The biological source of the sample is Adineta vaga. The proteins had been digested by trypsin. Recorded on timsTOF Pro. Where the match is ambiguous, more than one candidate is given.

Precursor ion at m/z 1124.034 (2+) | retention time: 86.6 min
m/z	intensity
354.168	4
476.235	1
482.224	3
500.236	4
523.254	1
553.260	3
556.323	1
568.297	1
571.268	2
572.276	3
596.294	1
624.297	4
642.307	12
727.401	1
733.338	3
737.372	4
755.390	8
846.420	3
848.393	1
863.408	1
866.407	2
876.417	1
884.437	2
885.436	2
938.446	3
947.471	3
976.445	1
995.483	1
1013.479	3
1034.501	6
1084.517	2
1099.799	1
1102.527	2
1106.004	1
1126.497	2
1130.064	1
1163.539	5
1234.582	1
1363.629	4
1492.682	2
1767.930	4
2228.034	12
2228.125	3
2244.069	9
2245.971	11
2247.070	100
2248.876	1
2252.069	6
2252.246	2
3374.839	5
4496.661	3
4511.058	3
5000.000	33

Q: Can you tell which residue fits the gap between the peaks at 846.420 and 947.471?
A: It works out to 101.051, which fits threonine (T) (residue mass 101.048).

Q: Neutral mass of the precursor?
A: That works out to 2246.053 Da: (m/z − 1.00728) × 2.

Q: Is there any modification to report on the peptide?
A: No, nothing to report.

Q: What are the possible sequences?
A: EELQAALEEAESTLEQEEAK (0.99)

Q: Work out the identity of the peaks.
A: [(354.168, "b3-H2O"), (476.235, "y4"), (482.224, "b4-H2O"), (500.236, "b4"), (553.260, "b5-H2O"), (571.268, "b5"), (624.297, "b6-H2O"), (642.307, "b6"), (727.401, "a7"), (733.338, "y6"), (755.390, "b7"), (846.420, "y7"), (884.437, "b8"), (885.436, "b8 isotope"), (938.446, "y17²⁺"), (947.471, "y8"), (1013.479, "b9"), (1034.501, "y9"), (1084.517, "b10"), (1163.539, "y10"), (1234.582, "y11"), (1363.629, "y12"), (1492.682, "y13")]

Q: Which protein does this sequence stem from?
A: Myosin heavy chain (OKA104_LOCUS5417, A0A818LT92, Adineta steineri), residues 1571 to 1590; the same sequence is also encoded elsewhere (other genes: 4).